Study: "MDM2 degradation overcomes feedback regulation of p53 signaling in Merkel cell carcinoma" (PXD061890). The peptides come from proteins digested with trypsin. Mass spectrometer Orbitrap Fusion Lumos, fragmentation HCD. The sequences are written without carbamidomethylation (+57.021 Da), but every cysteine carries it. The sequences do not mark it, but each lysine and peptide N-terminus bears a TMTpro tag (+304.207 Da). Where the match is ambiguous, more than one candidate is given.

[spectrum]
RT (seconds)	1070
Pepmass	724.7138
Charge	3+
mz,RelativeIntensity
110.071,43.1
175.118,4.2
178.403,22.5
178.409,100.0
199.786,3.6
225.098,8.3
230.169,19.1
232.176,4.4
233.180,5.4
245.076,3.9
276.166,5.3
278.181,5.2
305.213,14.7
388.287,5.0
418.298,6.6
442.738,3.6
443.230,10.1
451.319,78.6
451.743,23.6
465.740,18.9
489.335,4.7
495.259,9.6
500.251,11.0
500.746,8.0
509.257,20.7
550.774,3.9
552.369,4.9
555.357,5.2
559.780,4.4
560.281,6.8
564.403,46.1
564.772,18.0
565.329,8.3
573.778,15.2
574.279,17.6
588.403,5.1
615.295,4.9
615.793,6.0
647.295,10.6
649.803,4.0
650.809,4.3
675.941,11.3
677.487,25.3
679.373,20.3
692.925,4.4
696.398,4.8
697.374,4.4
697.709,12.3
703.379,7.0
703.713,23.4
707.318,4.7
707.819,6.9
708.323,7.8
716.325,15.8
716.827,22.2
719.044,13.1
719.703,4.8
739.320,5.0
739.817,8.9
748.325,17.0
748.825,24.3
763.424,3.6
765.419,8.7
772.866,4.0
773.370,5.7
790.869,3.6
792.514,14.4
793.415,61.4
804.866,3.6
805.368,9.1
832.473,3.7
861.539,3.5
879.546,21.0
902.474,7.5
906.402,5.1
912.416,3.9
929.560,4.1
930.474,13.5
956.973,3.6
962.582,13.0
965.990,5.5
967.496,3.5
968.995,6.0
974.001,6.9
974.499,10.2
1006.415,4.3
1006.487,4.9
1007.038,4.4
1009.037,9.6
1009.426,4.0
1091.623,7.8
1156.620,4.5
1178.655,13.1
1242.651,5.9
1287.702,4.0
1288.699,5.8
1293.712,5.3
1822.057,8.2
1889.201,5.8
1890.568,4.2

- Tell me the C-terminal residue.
  Lysine [K].

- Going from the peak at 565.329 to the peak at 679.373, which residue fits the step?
  Subtraction gives 114.044, which matches the residue mass of asparagine (N) (114.043).

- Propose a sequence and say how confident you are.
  {"PYNNHSEM[+15.9949]SDLLK": "almost certain"}

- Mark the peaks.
  451.319 [y1] | 564.403 [y2] | 677.487 [y3] | 792.514 [y4] | 879.546 [y5] | 1242.651 [y8] | 565.329 [b2] | 679.373 [b3] | 793.415 [b4] | 930.474 [b5] | 465.740 [b5^2+] | 509.257 [b6^2+] | 573.778 [b7^2+] | 647.295 [b8^2+] | 748.325 [b10^2+] | 804.866 [b11^2+] | 861.539 [y5-18] | 962.582 [y6-64] | 1091.623 [y7-64] | 1178.655 [y8-64] | 500.251 [b6-18^2+] | 500.746 [b6-17^2+] | 564.772 [b7-18^2+] | 739.320 [b10-18^2+] | 739.817 [b10-17^2+] | 765.419 [a4] | 902.474 [a5] | 703.379 [precursor-64^3+] | 719.044 [precursor-17^3+] | 225.098 [int. HS] | 110.071 [imm(H)] | 305.213 [cleaved tag] | 574.279 [b7^2+ iso1] | 748.825 [b10^2+ iso1]